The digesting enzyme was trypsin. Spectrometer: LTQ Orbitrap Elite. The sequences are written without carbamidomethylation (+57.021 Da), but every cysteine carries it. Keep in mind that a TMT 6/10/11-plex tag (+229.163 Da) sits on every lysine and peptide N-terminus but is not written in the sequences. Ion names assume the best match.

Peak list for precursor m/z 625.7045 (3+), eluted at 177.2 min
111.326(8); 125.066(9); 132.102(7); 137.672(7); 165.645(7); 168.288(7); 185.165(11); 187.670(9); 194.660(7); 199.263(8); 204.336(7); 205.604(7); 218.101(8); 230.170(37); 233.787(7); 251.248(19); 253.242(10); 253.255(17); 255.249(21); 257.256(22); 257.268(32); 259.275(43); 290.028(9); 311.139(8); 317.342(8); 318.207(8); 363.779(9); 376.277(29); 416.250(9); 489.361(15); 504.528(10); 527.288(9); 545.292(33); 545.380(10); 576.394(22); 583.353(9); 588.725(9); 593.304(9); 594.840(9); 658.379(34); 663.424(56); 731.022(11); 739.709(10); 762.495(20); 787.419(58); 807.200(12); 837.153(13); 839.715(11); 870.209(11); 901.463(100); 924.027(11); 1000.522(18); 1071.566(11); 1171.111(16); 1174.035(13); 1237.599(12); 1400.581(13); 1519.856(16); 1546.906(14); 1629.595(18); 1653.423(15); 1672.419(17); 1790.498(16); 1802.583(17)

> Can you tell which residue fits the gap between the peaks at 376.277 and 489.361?
The two peaks differ by 113.084; this matches leucine or isoleucine (L/I), residue mass 113.084.

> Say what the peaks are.
- 376.277: y1 +K
- 489.361: y2 +I
- 576.394: y3 +S
- 663.424: y4 +S
- 762.495: y5 +V
- 416.250: b1 +W
- 545.292: b2 +E
- 658.379: b3 +I
- 787.419: b4 +E
- 901.463: b5 +N
- 1000.522: b6 +V
- 527.288: b2-H2O
- 230.170: intact tag

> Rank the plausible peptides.
WEIENVLVSSIK
Reliability: secure

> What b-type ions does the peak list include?
b1, b2, b3, b4, b5 and b6.

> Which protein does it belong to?
Purple acid phosphatase (MGAL_10B050541, A0A8B6CEP5), residues 20 to 31.

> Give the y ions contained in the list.
y1, y2, y3, y4 and y5.

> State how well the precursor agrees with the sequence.
Against the calculated m/z of 625.7046, the error is -0.1 ppm.